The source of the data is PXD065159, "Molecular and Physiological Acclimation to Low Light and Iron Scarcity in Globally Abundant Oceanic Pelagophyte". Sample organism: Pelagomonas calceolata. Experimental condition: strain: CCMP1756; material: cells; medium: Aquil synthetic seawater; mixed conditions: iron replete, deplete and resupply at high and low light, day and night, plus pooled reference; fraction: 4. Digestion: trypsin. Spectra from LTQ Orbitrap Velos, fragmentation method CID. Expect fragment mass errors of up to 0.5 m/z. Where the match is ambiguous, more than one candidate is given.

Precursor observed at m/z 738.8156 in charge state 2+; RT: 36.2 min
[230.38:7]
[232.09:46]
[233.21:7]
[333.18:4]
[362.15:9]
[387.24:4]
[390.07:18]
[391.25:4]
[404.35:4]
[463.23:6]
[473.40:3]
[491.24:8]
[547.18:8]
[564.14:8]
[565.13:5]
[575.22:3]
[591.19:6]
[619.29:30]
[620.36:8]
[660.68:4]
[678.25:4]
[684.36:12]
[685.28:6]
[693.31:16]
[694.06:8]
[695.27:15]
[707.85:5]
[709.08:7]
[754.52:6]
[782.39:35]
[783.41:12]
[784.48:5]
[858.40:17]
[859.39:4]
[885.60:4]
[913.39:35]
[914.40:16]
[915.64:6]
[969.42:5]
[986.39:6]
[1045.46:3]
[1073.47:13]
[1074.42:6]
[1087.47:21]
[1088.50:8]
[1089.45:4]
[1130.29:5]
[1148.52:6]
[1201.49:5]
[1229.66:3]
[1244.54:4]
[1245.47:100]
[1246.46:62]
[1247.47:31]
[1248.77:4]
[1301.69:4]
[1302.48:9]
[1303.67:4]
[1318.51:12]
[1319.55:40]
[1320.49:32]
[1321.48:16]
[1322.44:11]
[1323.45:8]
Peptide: [TMT6plex]-C[Carbamidomethyl]TQYMC[Carbamidomethyl]GDGR (prob. 0.99)
Molecular formula: C55[13C]4H94N17[15N]O20S3
Calculated monoisotopic mass: 1475.6158 Da
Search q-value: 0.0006
Protein match: Cation-transporting P-type ATPase N-terminal domain-containing protein (PECAL_6P04890, A0A8J2T1N8)
Position in protein: 546-555
Neutral mass: 1475.617 Da
Residues the ladder does not order: G7-D8
Annotation: 1245.47 is b8 | 1246.46 is b8 isotope | 232.09 is y2 | 913.39 is b5 | 782.39 is b4 | 619.29 is b3 | 1087.47 is y9 | 390.07 is b1 | 858.40 is y7 | 914.40 is b5 isotope | 695.27 is y6 | 1073.47 is b6 | 783.41 is b4 isotope | 362.15 is a1 | 1302.48 is b9 | 564.14 is y5 | 491.24 is b2 | 620.36 is b3 isotope | 547.18 is y5-NH3 | 1088.50 is y9 isotope | 463.23 is a2 | 1074.42 is b6 isotope | 986.39 is y8 | 969.42 is y8-NH3 | 859.39 is y7 isotope | 387.24 is y4-NH3 | 678.25 is y6-NH3 | 1303.67 is b9 isotope | 391.25 is b1 isotope | 1045.46 is a6